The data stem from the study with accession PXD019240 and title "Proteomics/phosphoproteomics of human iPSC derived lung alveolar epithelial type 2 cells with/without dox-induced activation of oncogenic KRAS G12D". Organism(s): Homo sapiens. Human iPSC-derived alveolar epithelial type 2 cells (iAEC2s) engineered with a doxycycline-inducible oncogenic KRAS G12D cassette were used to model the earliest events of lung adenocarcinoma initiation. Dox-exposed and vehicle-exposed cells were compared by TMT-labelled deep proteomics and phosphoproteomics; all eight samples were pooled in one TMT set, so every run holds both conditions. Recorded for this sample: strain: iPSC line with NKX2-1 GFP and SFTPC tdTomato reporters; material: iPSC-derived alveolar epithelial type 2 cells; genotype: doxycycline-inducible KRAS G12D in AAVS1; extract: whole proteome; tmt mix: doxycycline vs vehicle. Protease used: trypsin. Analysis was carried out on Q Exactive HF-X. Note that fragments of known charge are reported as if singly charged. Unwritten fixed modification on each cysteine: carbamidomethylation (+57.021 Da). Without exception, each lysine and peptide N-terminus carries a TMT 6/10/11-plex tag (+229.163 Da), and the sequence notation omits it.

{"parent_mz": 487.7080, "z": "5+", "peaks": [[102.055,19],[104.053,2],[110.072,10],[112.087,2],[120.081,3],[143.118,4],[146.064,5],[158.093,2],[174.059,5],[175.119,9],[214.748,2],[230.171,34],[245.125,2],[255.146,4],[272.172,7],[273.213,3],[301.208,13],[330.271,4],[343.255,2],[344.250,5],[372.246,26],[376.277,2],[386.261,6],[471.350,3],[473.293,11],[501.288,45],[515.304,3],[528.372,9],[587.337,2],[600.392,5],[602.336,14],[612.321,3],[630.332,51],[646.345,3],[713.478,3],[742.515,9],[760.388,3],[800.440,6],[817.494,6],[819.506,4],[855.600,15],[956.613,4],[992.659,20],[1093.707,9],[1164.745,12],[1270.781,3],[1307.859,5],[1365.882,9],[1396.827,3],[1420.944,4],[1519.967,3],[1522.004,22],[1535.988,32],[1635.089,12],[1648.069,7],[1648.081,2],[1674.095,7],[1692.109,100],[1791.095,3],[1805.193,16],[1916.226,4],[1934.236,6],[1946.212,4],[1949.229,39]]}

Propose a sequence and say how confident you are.
AAEEIGIKATHIKLPR [very strong]

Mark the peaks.
- y11, 1692.109
- b4, 630.332
- b3, 501.288
- whole tag, 230.171
- b2, 372.246
- y9, 1522.004
- y6, 992.659
- Imm-E, 102.055
- y12, 1805.193
- y5, 855.600
- a4, 602.336
- b1, 301.208
- y10, 1635.089
- y8, 1164.745
- a3, 473.293
- Imm-H, 110.072
- y1, 175.119
- y7, 1093.707
- internal GIK, 528.372
- y4, 742.515
- y11-H2O, 1674.095
- y2, 272.172
- b6, 800.440
- y13, 1934.236
- a2, 344.250
- y13-H2O, 1916.226
- y2-NH3, 255.146
- a1, 273.213
- b4-H2O, 612.321
- internal IK, 471.350
- b8, 1270.781
- y1-NH3, 158.093
- Imm-R-NH3, 112.087

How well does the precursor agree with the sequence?
The calculated m/z is 487.7081, so the error is -0.2 ppm.